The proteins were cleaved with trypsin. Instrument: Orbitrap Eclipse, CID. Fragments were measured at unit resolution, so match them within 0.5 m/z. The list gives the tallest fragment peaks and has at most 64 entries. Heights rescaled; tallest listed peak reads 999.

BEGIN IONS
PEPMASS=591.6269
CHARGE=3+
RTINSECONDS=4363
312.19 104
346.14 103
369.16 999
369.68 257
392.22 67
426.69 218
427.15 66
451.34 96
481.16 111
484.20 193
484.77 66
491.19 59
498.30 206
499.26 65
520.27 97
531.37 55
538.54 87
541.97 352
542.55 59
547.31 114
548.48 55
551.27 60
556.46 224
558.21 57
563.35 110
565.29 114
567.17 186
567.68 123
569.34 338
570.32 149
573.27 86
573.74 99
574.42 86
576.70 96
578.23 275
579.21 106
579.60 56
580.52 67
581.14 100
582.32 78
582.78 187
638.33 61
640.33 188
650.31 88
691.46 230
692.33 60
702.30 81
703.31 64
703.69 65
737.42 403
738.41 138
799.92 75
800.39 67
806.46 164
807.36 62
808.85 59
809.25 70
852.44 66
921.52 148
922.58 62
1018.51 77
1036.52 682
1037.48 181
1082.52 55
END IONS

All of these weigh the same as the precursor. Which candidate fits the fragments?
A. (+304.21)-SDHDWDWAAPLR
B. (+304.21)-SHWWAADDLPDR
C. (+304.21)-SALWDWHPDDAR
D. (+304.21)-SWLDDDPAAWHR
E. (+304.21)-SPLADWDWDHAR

D, sequence (+304.21)-SWLDDDPAAWHR. Matching the b and y ions to the spectrum gives 4 for A, 5 for B, 5 for C, 18 for D and 4 for E.

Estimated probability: 99%
Assigned peaks:
mz,ion
312.19,y2
369.16,y6++
392.22,b1
426.69,y7++
484.20,y8++
498.30,y3
499.26,y3 isotope
541.97,y9++
551.27,y4-H2O
567.17,b7++
569.34,y4
570.32,y4 isotope
578.23,b2
579.21,b2 isotope
638.33,b9++
640.33,y5
691.46,b3 or y11++
737.42,y6
738.41,y6 isotope
799.92,b11++
806.46,b4
807.36,b4 isotope
852.44,y7
921.52,b5
922.58,b5 isotope
1018.51,b6-H2O
1036.52,b6
1037.48,b6 isotope
1082.52,y9